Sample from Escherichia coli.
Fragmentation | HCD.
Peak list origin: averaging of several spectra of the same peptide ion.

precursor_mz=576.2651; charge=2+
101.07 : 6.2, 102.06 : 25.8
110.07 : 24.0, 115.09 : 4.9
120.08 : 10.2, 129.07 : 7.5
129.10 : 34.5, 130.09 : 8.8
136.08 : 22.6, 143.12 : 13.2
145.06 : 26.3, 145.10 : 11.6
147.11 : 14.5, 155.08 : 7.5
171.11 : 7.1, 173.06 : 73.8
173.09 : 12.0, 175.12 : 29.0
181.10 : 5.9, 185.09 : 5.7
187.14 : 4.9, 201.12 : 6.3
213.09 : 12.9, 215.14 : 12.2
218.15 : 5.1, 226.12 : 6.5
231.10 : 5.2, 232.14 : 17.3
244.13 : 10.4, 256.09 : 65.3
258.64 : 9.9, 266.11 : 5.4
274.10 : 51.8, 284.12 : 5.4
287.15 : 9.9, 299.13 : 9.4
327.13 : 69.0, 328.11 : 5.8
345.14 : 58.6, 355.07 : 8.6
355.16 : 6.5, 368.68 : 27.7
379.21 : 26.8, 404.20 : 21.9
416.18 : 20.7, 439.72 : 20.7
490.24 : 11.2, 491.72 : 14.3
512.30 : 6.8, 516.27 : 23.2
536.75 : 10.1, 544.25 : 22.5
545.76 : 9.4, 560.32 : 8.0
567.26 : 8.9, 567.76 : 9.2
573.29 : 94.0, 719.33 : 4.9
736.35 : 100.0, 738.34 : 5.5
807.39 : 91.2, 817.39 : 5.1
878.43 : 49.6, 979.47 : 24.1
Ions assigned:
y1	175.12
y2	232.14
y3	379.21
y4	516.27
y5	573.29
y5^2	287.15
y6	736.35
y6^2	368.68
y7	807.39
y7^2	404.20
y8	878.43
y8^2	439.72
y9	979.47
y9^2	490.24
b1	173.06
b2	274.10
b3	345.14
b4	416.18
y6-17	719.33
b2-18	256.09
b3-18	327.13
a1	145.06
precursor-18^2	567.26
int(TA-28)	145.10
int(TA-18)	155.08
int(TA)	173.09
int(TAA-18)	226.12
int(TAA)	244.13
Imm-E	102.06
Imm-H	110.07
Imm-F	120.08
Imm-Y	136.08
precursor-18^2 iso1	567.76
First choice: (carb)-ETAAYGHFGR - near certain
Mods: carbamylation on the N-terminus; Calculated mass: 1150.5156 Da; Matched intensity: 79%; Bond coverage: 9 of 9; Protein: S-adenosylmethionine synthase (metK, P0A817); Protein positions: 354-363; Residues the ladder does not order: none